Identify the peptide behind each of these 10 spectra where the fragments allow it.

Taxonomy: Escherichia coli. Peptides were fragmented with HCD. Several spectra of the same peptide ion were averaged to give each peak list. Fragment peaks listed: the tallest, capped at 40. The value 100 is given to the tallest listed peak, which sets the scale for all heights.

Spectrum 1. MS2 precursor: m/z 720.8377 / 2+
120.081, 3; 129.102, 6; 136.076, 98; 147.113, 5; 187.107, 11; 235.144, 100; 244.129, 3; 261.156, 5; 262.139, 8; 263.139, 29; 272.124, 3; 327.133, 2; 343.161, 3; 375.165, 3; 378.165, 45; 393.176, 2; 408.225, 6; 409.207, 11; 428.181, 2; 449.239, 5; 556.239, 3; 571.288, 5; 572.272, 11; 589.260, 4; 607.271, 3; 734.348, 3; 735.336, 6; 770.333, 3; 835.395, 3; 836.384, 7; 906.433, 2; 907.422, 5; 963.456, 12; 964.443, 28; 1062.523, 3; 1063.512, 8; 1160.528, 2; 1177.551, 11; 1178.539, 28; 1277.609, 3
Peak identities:
147.11	y1
262.14	y2
409.21	y3
572.27	y4
735.34	y5
836.38	y6
907.42	y7
964.44	y8
1063.51	y9
1178.54	y10
1277.61	y11
263.14	b2
378.17	b3
129.10	y1-H2O
244.13	y2-H2O
1160.53	y10-H2O
235.14	a2
272.12	int DVG
327.13	int YY
343.16	int DVGA
393.18	int GATY
428.18	int TYY
120.08	imm. F
136.08	imm. Y
Candidate sequences:
1. YVDVGATYYFN(+0.98)K (99%)
PTMs: deamidation on N11
Explained intensity: 84%

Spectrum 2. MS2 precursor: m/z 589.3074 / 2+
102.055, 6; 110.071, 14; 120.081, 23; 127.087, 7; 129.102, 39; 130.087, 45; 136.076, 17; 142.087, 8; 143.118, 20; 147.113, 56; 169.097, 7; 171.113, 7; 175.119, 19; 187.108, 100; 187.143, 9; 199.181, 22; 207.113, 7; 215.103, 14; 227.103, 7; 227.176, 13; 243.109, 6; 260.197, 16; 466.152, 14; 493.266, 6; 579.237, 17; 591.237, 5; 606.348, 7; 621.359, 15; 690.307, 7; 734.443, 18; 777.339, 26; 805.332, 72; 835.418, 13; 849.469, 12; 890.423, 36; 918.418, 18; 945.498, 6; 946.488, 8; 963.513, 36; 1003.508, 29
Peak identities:
147.11	y1
260.20	y2
849.47	y7
963.51	y8
215.10	b2
466.15	b4
579.24	b5
805.33	b7
918.42	b8
129.10	y1-H2O
130.09	y1-NH3
945.50	y8-H2O
946.49	y8-NH3
187.11	a2
777.34	a7
890.42	a8
199.18	int LL-CO
227.10	int PE
227.18	int LL
102.06	imm. E
Candidate sequences:
1. DVNDLPELLK plus a sodium ion in place of a proton (+21.982 Da), site not determined (99%)
From protein: Inorganic pyrophosphatase (ppa, P0A7A9)
Organism: Escherichia coli

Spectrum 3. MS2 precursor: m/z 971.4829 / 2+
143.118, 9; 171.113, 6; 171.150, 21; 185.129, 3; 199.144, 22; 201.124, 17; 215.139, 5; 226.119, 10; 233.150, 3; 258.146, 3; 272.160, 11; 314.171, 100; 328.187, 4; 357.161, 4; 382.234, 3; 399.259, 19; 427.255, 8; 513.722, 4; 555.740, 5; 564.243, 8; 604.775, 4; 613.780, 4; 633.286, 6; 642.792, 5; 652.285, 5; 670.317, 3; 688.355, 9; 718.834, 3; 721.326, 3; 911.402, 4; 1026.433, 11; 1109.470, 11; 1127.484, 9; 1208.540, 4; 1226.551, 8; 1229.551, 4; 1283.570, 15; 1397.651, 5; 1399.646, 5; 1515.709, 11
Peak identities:
233.15	y2
1515.71	y15
199.14	b2
314.17	b3
427.26	b4
215.14	y2-H2O
272.16	y3-H2O
171.15	a2
399.26	a4
143.12	int GL-CO
171.11	int GL
201.12	int TV
226.12	int PQ
258.15	int TVG
328.19	int VDI
357.16	int PQM
652.29	int PQMGTH
Candidate sequences:
1. VVDIPQMGTHSTADTVGLT (60%)
2. another sequence or form (40%)

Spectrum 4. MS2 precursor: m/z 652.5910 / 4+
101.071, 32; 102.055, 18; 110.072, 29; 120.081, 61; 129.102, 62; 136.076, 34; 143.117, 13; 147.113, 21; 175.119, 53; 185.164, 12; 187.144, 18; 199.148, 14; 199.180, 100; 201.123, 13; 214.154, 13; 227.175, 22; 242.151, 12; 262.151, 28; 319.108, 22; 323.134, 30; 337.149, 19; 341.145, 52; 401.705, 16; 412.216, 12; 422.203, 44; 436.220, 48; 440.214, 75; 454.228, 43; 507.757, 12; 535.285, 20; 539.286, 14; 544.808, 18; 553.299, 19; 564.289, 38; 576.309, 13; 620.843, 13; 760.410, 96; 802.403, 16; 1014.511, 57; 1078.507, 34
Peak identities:
175.12	y1
564.29	y6
760.41	y8
454.23	y9^2
1078.51	y12
1014.51	y12-CH4SO
319.11	int GGGM(+15.99)
120.08	imm. F
136.08	imm. Y
Candidate sequences:
1. YGVVPDLTC(+57.02)LGKIIGGGM(+15.99)PVGAFGGR (60%)
2. another sequence or form (40%)

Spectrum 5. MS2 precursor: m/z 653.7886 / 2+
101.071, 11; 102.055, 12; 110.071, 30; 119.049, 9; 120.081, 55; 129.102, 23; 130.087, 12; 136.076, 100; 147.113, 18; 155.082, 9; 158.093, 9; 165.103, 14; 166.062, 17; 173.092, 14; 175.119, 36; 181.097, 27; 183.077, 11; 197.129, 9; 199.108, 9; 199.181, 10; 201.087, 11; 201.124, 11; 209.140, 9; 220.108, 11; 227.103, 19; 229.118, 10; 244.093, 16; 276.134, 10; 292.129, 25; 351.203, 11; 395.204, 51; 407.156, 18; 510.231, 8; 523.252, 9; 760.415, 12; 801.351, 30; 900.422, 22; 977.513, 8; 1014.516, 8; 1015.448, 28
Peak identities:
175.12	y1
395.20	y3
510.23	y4
801.35	y7
900.42	y8
1015.45	y9
292.13	b2
407.16	b3
158.09	y1-NH3
244.09	int QD
101.07	imm. Q
120.08	imm. F
136.08	imm. Y
Candidate sequences:
1. F(+15.99)QDVGSFDYGR (99%)
PTMs: oxidation on F1
Explained intensity: 54%
From protein: Outer membrane porin C (ompC, P06996)
Organism: Escherichia coli

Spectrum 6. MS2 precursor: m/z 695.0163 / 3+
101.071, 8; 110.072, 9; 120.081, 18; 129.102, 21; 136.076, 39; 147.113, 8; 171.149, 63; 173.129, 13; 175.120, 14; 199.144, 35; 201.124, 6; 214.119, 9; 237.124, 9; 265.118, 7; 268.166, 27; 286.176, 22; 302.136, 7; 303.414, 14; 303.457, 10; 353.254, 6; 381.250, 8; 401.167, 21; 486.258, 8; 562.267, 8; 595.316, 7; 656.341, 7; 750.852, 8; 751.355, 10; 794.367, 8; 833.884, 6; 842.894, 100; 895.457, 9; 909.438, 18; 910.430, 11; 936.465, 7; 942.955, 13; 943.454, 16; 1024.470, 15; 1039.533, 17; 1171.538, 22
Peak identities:
175.12	y1
595.32	y4
909.44	y7
1024.47	y8
1171.54	y9
750.85	y12^2
794.37	y13^2
842.89	y14^2
942.96	y16^2
199.14	b2
286.18	b3
833.88	y14-H2O^2
268.17	b3-H2O
381.25	b4-H2O
171.15	a2
173.13	int SL-CO
201.12	int SL
401.17	int PSTD
101.07	imm. Q
120.08	imm. F
136.08	imm. Y
751.36	y12^2 isotope
910.43	y7 isotope
943.45	y16^2 isotope
Candidate sequences:
1. VVSLPSTDIFDAQDEKYR (99%)
PTMs: none
Explained intensity: 77%

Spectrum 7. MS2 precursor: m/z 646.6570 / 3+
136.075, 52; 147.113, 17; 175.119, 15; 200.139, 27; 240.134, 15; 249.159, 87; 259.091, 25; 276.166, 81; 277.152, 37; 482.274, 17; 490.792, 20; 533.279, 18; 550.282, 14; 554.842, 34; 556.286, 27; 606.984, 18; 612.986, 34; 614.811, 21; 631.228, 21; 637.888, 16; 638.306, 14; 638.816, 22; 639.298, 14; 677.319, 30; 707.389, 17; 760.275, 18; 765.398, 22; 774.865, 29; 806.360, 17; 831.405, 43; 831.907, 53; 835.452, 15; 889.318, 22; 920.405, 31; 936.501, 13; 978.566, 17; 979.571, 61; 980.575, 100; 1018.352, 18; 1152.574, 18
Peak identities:
175.12	y1
276.17	y2
677.32	y6
806.36	y7
920.41	y8
774.87	y13^2
831.41	y14^2
277.15	b2
831.91	b14^2
249.16	a2
136.08	imm. Y
Candidate sequences:
1. YIIKDEQKNESAQDTR (90%)
PTMs: none
Explained intensity: 41%
From protein: Uncharacterized protein YejA (yejA, P33913)
Organism: Escherichia coli

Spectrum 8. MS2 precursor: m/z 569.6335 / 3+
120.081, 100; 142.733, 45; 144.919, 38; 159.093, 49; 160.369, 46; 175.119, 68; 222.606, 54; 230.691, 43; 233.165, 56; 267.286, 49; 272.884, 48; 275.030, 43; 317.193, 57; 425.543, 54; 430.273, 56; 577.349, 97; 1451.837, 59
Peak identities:
175.12	y1
317.19	y3
430.27	y4
577.35	y5
120.08	imm. F
159.09	imm. W
Candidate sequences:
1. WLSTQESNALFLAAR (90%)
PTMs: none
Explained intensity: 44%
From protein: Alpha-2-macroglobulin (yfhM, P76578)
Organism: Escherichia coli

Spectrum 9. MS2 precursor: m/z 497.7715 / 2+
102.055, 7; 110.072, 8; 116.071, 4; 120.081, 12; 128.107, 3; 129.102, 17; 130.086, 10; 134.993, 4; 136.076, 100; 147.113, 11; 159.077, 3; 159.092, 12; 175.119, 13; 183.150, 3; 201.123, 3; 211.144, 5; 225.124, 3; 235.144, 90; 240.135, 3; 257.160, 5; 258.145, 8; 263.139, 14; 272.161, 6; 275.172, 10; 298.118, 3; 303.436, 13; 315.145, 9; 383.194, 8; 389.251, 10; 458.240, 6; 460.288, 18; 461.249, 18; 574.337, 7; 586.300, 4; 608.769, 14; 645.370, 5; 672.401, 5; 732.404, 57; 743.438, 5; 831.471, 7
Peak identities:
147.11	y1
275.17	y2
461.25	y3
574.34	y4
645.37	y5
732.40	y6
831.47	y7
263.14	b2
129.10	y1-H2O
130.09	y1-NH3
257.16	y2-H2O
258.15	y2-NH3
235.14	a2
159.08	int SA
272.16	int SAI
315.15	int WQ
458.24	int SAIW
136.08	imm. Y
159.09	imm. W
Candidate sequences:
1. YVSAIWQK (99%)
PTMs: none
Explained intensity: 73%

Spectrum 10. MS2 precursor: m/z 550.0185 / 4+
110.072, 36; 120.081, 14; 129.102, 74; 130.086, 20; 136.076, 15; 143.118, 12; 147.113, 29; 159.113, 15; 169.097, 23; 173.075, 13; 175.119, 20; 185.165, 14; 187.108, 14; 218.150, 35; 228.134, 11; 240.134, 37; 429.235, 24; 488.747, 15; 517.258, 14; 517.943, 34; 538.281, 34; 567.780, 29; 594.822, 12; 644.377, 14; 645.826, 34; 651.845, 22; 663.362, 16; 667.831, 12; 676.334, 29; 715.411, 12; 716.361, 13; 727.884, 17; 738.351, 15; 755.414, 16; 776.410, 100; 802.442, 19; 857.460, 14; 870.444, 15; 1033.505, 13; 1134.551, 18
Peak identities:
175.12	y1
755.41	y7
870.44	y8
1033.51	y9
517.26	y9^2
1134.55	y10
567.78	y10^2
645.83	y12^2
228.13	int AVG
110.07	imm. H
136.08	imm. Y
Candidate sequences:
1. YSQGN(+0.98)VSAVGVTYDGHTALTR (85%)
2. YSQ(+0.98)GNVSAVGVTYDGHTALTR (5%)
Positional isomers that this scan does not fully resolve.
PTMs: deamidation on N5
Explained intensity: 24%